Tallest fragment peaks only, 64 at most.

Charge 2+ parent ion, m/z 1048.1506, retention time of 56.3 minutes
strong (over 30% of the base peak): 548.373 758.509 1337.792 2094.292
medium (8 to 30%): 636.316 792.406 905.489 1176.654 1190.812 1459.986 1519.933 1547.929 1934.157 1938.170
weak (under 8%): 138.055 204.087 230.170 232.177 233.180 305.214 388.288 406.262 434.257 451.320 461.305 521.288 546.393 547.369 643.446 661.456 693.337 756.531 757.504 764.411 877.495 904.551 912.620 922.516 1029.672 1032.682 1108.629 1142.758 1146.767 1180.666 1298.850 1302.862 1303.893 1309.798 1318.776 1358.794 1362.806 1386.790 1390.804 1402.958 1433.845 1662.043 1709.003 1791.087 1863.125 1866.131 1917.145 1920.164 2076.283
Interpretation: (tmtpro)-ESDGVLK(tmtpro)PLPK(tmtpro)
Match probability: 99%
Mods: a TMTpro tag on the N-terminus, a TMTpro tag on K7 and a TMTpro tag on K11
Molecular formula: C77[13C]21H166N16[15N]6O26
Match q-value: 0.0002
Observed mass: 2094.287 Da
Order not fixed by the main ion series: none
Identified fragments:
ion	m/z
whole tag	305.214
a1	406.262
b1	434.257
y1	451.320
b2	521.288
internal LK(tmtpro)	546.393
y2	548.373
b3	636.316
y3-H2O	643.446
y3	661.456
b4	693.337
internal LK(tmtpro)PL	756.531
y4	758.509
a5	764.411
b5	792.406
a6	877.495
b6	905.489
y5	1190.812
y6	1303.893
a7	1309.798
b7	1337.792
y7	1402.958
y8	1459.986
a9	1519.933
b9	1547.929
y10	1662.043

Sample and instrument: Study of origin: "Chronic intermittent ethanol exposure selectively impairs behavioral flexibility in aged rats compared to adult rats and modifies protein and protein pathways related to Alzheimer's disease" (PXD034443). Source organism: Rattus norvegicus. Conditions of this sample: material: hippocampus; time: aged (70 weeks old at start); tmt mix: ethanol gavage and water gavage rats; fraction: 8. Cleavage enzyme: trypsin. Instrument of acquisition: Q Exactive HF.